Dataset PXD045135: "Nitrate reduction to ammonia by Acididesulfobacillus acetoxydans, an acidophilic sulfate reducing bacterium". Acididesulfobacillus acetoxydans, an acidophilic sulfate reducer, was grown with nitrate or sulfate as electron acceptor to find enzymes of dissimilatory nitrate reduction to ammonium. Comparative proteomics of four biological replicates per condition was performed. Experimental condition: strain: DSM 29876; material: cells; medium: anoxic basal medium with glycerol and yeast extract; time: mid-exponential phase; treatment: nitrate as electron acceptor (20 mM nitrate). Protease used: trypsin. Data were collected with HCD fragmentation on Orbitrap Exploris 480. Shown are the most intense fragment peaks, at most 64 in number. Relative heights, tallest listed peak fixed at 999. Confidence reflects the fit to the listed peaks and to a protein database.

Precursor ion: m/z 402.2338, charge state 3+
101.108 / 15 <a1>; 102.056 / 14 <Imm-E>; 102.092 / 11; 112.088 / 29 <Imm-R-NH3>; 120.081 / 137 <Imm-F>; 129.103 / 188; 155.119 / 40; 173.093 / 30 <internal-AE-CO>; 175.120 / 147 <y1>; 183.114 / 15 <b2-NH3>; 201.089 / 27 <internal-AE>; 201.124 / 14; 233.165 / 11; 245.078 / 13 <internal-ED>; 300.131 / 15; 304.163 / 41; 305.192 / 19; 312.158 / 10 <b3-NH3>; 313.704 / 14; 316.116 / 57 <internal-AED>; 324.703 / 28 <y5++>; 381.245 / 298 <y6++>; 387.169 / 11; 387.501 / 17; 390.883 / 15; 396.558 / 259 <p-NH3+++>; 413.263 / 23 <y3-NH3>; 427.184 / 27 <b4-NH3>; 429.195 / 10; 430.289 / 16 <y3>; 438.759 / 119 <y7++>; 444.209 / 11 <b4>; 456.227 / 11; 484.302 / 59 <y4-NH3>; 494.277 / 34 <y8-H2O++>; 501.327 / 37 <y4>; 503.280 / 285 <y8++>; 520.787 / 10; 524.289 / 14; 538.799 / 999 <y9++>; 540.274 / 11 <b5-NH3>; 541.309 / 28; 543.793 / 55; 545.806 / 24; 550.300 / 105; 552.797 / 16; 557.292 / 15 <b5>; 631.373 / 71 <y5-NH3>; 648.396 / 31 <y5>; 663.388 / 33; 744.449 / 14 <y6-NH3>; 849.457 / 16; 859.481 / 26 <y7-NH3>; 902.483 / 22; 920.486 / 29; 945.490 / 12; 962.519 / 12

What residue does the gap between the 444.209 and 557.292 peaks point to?
The peaks are 113.083 apart, matching leucine or isoleucine (L/I) with residue mass 113.084.

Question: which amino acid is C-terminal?
That is arginine (R).

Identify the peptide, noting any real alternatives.
KAEDIFAVRR [almost certain, 99%]